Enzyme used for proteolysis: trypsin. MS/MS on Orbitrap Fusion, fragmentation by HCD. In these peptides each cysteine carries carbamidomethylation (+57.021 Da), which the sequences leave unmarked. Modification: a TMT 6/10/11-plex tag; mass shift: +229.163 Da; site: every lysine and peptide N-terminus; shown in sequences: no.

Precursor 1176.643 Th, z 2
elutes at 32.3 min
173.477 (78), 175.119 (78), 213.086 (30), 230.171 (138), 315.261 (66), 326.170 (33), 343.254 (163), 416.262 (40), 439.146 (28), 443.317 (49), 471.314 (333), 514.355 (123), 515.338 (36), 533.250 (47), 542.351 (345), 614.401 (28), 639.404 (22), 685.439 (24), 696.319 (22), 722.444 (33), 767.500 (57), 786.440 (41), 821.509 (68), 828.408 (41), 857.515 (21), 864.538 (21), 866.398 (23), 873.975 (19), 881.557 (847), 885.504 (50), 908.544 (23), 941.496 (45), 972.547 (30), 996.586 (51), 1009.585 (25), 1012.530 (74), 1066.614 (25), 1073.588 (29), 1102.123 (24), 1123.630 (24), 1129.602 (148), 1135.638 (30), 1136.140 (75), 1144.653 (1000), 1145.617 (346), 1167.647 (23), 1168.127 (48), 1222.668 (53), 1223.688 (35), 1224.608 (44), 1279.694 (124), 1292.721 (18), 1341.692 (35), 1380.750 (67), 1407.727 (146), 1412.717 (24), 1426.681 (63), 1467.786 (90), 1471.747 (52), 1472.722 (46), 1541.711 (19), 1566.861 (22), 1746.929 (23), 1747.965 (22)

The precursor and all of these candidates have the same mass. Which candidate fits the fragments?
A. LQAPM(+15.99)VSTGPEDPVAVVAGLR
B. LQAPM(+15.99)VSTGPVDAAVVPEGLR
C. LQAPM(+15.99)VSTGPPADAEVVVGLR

Answer: A, LQAPM(+15.99)VSTGPEDPVAVVAGLR.

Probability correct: 99%
What each peak is:
| m/z | ion |
|---|---|
| 175.119 | y_1 |
| 416.262 | y_4 |
| 515.338 | y_5 |
| 614.401 | y_6 |
| 685.439 | y_7 |
| 881.557 | y_9 |
| 996.586 | y_10 |
| 1222.668 | y_12 |
| 1279.694 | y_13 |
| 1380.750 | y_14 |
| 1467.786 | y_15 |
| 1566.861 | y_16 |
| 941.496 | y_19 2+ |
| 343.254 | b_1 |
| 471.314 | b_2 |
| 542.351 | b_3 |
| 639.404 | b_4 |
| 786.440 | b_5 |
| 885.504 | b_6 |
| 972.547 | b_7 |
| 1073.588 | b_8 |
| 1471.747 | b_12 |
| 864.538 | y_9-NH3 |
| 722.444 | b_5-CH4SO |
| 821.509 | b_6-CH4SO |
| 908.544 | b_7-CH4SO |
| 1009.585 | b_8-CH4SO |
| 1066.614 | b_9-CH4SO |
| 1407.727 | b_12-CH4SO |
| 315.261 | a_1 |
| 443.317 | a_2 |
| 514.355 | a_3 |
| 857.515 | a_6 |
| 1144.653 | parent-CH4SO 2+ |
| 1167.647 | parent-H2O 2+ |
| 1168.127 | parent-NH3 2+ |
| 213.086 | int DP |
| 230.171 | tag ion |